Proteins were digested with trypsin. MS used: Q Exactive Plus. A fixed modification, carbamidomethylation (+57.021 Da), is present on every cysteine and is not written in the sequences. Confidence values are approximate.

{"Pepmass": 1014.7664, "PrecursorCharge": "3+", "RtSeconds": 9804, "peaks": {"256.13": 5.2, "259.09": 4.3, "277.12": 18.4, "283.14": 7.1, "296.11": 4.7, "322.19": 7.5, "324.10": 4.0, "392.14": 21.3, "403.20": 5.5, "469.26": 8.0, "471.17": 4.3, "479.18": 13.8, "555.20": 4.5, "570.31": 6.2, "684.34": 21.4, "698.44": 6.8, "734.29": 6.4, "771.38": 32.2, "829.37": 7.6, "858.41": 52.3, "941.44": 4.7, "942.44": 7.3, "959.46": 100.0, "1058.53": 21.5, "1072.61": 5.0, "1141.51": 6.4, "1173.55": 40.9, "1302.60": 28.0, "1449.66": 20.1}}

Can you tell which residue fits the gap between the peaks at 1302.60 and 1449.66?
A difference of 147.06 is observed; it matches phenylalanine (F), residue mass 147.07.

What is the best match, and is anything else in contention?
SVSFEDSLFEECYFEDVTSSNTFFR
ID confidence: near certain, 99%

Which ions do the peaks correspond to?
m/z 322.19: y2
m/z 469.26: y3
m/z 570.31: y4
m/z 684.34: y5
m/z 771.38: y6
m/z 858.41: y7
m/z 959.46: y8
m/z 1058.53: y9
m/z 1173.55: y10
m/z 1302.60: y11
m/z 1449.66: y12
m/z 1141.51: b10
m/z 941.44: y8-H2O
m/z 942.44: y8-NH3
m/z 256.13: b3-H2O
m/z 403.20: b4-H2O
m/z 734.29: b7-H2O
m/z 259.09: internal-EE
m/z 277.12: internal-FE
m/z 296.11: internal-CY-CO
m/z 324.10: internal-CY
m/z 392.14: internal-FED
m/z 471.17: internal-CYF
m/z 479.18: internal-SFED
m/z 555.20: internal-YFED